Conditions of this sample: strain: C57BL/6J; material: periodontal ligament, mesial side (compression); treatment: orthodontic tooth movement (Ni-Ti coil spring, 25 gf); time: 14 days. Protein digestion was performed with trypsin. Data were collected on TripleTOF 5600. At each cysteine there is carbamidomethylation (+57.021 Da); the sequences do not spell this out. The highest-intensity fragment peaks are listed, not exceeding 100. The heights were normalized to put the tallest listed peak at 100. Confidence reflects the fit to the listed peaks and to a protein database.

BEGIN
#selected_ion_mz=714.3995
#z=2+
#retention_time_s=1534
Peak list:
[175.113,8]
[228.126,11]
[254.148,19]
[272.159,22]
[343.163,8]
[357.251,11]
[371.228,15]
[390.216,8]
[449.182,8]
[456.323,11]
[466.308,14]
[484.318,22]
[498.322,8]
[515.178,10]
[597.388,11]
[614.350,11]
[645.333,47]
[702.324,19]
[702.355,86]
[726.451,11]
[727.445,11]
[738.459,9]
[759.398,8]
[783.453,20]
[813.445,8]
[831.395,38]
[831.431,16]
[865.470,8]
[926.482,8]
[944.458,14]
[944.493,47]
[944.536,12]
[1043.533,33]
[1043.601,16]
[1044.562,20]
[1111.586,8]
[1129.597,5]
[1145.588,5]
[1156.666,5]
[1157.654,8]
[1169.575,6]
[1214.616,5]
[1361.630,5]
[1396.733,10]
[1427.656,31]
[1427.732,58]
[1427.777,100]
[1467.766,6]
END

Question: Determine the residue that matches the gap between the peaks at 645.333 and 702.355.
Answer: Subtraction gives 57.022, which matches the residue mass of glycine (G) (57.021).

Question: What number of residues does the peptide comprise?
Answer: It has 14 residues.

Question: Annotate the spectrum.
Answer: 254.148 -> b(3)-H2O, 272.159 -> b(3), 343.163 -> y(7)-NH3^2, 390.216 -> y(3), 466.308 -> b(5)-H2O, 484.318 -> b(5), 597.388 -> b(6), 645.333 -> y(6), 702.355 -> y(7), 726.451 -> b(7), 783.453 -> b(8), 831.395 -> y(8), 926.482 -> y(9)-H2O, 944.493 -> y(9), 1043.533 -> y(10)

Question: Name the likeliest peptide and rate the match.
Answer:
- GTLLVLEGPGTSQR, probability 0.99

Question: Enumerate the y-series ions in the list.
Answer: y3, y6, y7, y8, y9 and y10.